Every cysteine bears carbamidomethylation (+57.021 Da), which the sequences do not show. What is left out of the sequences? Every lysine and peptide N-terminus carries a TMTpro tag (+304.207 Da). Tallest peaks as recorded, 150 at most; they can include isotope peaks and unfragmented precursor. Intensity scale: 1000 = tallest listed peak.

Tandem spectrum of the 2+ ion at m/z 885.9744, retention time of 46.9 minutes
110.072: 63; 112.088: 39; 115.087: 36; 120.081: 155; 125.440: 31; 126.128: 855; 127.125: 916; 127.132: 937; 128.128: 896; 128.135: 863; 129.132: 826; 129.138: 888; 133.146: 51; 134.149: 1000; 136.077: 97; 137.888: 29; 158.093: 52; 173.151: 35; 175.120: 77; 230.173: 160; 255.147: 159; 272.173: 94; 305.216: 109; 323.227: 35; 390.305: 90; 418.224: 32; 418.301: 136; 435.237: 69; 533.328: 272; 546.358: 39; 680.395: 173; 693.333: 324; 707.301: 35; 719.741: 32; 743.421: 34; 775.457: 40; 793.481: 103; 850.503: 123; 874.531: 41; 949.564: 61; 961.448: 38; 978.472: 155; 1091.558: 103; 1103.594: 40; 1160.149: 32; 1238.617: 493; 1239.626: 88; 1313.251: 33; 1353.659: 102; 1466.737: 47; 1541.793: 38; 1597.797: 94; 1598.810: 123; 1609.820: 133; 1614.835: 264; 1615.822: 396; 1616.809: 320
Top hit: LDFIGVEGSNYPR, probability 0.99
Mods: only the fixed ones | Calculated monoisotopic mass: 1769.9273 Da | Precursor error: +3.9 ppm | Share of listed intensity explained: 83% | Cleavages seen: 10 of 12 | Taxon: Mus musculus | Observed mass: 1769.934 Da | Residues whose order the peaks leave open: G8-N10
Annotation:
175.120: y1+
272.173: y2+
435.237: y3+
693.333: y6+
978.472: y9+
1091.558: y10+
1238.617: y11+
1353.659: y12+
418.301: b1+
533.328: b2+
680.395: b3+
793.481: b4+
850.503: b5+
949.564: b6+
158.093: y1-NH3+
255.147: y2-NH3+
961.448: y9-NH3+
390.305: a1+
112.088: imm R-NH3
120.081: imm F
136.077: imm Y
305.216: intact tag
126.128: tag reporter
127.125: tag reporter
127.132: tag reporter
128.128: tag reporter
128.135: tag reporter
129.132: tag reporter
129.138: tag reporter
133.146: tag reporter
134.149: tag reporter
1239.626: y11+ 13C

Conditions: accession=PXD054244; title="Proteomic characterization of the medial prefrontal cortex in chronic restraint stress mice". The specimen is from Mus musculus. Experimental condition: material: medial prefrontal cortex. The digestion used trypsin. The spectra were recorded on Orbitrap Fusion Lumos.